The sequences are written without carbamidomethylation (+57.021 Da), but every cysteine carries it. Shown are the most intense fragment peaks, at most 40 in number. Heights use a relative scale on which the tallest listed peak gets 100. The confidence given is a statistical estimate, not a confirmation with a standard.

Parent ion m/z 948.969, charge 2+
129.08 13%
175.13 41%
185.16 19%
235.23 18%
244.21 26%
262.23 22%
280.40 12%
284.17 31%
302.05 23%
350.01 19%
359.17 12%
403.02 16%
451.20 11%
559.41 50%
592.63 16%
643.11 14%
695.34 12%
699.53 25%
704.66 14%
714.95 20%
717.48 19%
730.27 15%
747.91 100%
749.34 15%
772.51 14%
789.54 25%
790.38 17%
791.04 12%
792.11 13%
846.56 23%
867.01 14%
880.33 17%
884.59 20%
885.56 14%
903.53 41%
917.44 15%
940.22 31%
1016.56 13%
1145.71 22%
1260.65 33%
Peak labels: y1 or a2 175.13, b2-H2O 185.16, y2-H2O 244.21, y2 262.23, b3-H2O 284.17, b3 302.05, y5 559.41, y13(2+) 699.53, y14(2+) 747.91, y15-H2O(2+) 789.54, y8 846.56, y9 903.53, p-H2O(2+) 940.22, y10 1016.56, y11 1145.71, y12 1260.65
Leading candidate: TTVTPHDELGTGEPTVSR (confidence 99%)
Chemical formula: C79H129N23O31

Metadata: The sample originates from Mycolicibacterium smegmatis. Conditions of this sample: material: whole cells; medium: Middlebrook 7H9; time: mid-exponential phase (OD600 0.8); genotype: nagA deletion mutant. The digest was prepared with trypsin. Measured on Orbitrap Fusion. Expect fragment mass errors of up to 0.5 m/z.